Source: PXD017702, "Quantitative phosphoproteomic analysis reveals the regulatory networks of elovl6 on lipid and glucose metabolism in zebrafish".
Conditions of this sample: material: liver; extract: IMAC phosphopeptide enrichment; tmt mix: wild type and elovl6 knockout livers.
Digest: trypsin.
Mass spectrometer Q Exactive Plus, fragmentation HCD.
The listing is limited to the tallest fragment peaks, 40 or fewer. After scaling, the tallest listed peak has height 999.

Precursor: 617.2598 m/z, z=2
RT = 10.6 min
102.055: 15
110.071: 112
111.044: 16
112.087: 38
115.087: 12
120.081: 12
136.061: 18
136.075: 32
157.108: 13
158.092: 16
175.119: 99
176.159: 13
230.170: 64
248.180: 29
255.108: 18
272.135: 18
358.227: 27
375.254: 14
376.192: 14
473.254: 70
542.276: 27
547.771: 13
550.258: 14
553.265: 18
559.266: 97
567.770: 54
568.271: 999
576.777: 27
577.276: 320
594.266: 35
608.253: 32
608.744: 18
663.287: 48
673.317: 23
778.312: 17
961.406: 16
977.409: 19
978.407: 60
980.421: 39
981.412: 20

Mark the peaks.
112.087 R-NH3 immonium; 157.108 y1-H2O; 158.092 y1-NH3; 175.119 y1; 230.170 intact tag; 272.135 y2-NH3; 358.227 b1; 376.192 y3; 473.254 b2; 542.276 b3-H3PO4; 568.271 parent-H3PO4^2+; 594.266 y5; 608.253 parent-H2O^2+; 608.744 parent-NH3^2+; 663.287 y6-H3PO4; 673.317 b4-H3PO4; 778.312 y7-H3PO4

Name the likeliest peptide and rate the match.
(+229.16)-QDS(+79.97)MSSNR, very strong, 98%

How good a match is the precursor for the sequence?
Against the calculated m/z of 617.2603, the error is -0.7 ppm.

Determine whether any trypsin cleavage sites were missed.
There are none.

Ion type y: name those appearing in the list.
y1, y3 and y5.

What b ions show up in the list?
b1 and b2.